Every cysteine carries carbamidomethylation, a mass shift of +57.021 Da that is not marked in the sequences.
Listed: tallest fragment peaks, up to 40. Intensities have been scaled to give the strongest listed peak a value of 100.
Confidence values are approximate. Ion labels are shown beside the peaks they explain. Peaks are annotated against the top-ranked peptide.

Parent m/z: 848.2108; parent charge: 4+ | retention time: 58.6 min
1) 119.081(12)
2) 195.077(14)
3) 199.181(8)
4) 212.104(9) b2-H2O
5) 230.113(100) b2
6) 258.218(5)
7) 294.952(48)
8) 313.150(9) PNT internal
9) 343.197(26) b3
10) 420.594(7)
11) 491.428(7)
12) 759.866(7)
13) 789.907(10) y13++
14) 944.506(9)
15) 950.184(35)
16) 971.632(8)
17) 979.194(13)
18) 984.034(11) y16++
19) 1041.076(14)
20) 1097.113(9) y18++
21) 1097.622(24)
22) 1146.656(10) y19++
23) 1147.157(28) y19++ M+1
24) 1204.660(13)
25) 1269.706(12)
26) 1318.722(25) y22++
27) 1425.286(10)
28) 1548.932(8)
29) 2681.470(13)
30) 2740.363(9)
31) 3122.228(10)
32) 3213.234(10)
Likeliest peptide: TQILSPNTQDVLIFKLYQRAKHVYSEAAR
Confidence: 90%
PTMs: none
Chemical formula: C153H245N43O44
Theoretical neutral mass: 3388.8256 Da
Share of listed intensity explained: 44%
Protein: N-acetylgalactosamine kinase (GALK2, Q01415)
Position in protein: 313-341
Measured neutral mass: 3388.814 Da

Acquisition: Taxon: Homo sapiens. The proteins had been digested by trypsin. MS2 fragmentation method: HCD.